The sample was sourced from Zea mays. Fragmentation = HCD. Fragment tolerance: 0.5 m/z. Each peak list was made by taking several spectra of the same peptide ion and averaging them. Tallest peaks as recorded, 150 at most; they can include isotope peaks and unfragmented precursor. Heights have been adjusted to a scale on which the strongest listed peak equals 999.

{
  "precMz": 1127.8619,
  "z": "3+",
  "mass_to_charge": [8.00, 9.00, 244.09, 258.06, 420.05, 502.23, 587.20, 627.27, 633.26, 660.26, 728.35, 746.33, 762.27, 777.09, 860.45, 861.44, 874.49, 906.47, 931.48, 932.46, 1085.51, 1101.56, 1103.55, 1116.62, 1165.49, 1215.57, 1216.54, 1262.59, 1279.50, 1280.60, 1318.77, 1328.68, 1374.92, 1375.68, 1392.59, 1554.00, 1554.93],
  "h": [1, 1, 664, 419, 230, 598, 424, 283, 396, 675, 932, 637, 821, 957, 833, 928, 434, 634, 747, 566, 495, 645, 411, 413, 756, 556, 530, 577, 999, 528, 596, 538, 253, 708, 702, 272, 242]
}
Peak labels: [(660.26, "y5"), (860.45, "y7 +VT"), (931.48, "y8 +A"), (1165.49, "y10 +SM[Oxidation]"), (1279.50, "y11 +N"), (1392.59, "y12 +L"), (1318.77, "y23^2"), (1374.92, "y24^2 +I"), (258.06, "b2 +EK"), (633.26, "b5 +M[Oxidation]DI"), (746.33, "b6 +I"), (861.44, "b7 +D"), (1103.55, "b9 +LE"), (874.49, "b15^2"), (728.35, "b6-H2O"), (1554.00, "y27-H2O^2 or y27-NH3^2"), (932.46, "y8+i"), (1280.60, "y11+i")]
Candidate peptides:
  EKM[Oxidation]DIIDLEDETIDAEILNSM[Oxidation]AVTNDHFK - highly likely
Mods: oxidation on M3 and oxidation on M21
Formula: C143H229N35O55S2
Order taken from the database: E1-K2, M3-I5, L8-E9, D10-A15, E16-I17, S20-M21, V23-T24, N25-K29